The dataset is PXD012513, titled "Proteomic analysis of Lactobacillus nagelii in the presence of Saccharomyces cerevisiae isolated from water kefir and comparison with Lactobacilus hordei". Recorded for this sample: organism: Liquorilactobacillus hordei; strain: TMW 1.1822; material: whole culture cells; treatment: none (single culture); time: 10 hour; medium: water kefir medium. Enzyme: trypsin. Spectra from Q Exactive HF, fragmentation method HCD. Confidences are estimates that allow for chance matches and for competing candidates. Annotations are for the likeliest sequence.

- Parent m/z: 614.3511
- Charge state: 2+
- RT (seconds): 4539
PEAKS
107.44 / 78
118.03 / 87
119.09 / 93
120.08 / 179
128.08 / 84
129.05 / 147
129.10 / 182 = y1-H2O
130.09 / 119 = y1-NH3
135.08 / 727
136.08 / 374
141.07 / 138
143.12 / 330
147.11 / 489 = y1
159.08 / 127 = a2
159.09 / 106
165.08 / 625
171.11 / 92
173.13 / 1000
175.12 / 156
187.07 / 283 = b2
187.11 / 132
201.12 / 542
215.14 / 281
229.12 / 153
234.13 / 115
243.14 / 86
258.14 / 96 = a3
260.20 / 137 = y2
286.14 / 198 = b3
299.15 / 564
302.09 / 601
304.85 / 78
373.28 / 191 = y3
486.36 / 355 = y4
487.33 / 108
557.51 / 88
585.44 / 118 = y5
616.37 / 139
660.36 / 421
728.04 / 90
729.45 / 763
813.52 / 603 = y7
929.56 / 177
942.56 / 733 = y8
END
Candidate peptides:
1) ADVENNVLLIK - confident
Chemical formula: C54H94N14O18 | Calculated mass: 1226.6871 Da | Precursor mass error: +0.5 ppm | Matched intensity: 30% | Bonds covered: 8 of 10 | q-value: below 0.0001 | Protein: Large ribosomal subunit protein uL3 (rplC, A0A3Q8CWZ4) | Stretches of unproven order: A1-D2